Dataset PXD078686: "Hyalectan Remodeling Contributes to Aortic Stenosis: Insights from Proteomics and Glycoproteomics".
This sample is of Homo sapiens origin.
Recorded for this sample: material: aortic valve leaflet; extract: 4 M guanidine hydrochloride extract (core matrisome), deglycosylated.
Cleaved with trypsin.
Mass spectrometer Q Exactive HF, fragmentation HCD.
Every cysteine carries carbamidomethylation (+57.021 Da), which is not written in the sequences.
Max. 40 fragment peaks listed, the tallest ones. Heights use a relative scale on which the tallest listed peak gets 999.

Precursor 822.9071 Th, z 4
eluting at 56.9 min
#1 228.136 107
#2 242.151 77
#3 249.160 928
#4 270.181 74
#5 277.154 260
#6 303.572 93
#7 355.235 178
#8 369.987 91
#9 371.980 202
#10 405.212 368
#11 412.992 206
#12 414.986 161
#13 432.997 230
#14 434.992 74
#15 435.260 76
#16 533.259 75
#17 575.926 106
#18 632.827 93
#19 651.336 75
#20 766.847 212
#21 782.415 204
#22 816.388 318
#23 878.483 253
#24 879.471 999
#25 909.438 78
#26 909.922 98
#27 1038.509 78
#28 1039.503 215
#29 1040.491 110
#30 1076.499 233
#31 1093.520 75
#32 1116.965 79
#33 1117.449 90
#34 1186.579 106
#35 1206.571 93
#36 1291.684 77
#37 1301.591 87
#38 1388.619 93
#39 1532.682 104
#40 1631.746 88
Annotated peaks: 228.14 int(QV), 242.15 int(IQ), 249.16 a2+, 277.15 b2+, 405.21 b3+, 766.85 y14++, 782.42 y7+, 816.39 y15++, 879.47 y8+, 909.44 y17++, 1039.50 y9+, 1186.58 y10+, 1301.59 y11+, 1388.62 y12+, 1532.68 y14+, 1631.75 y15+
Suggested sequence: YIQVVYLHNNNISVVGSSDFCPPGHN(deam)TKK (80%)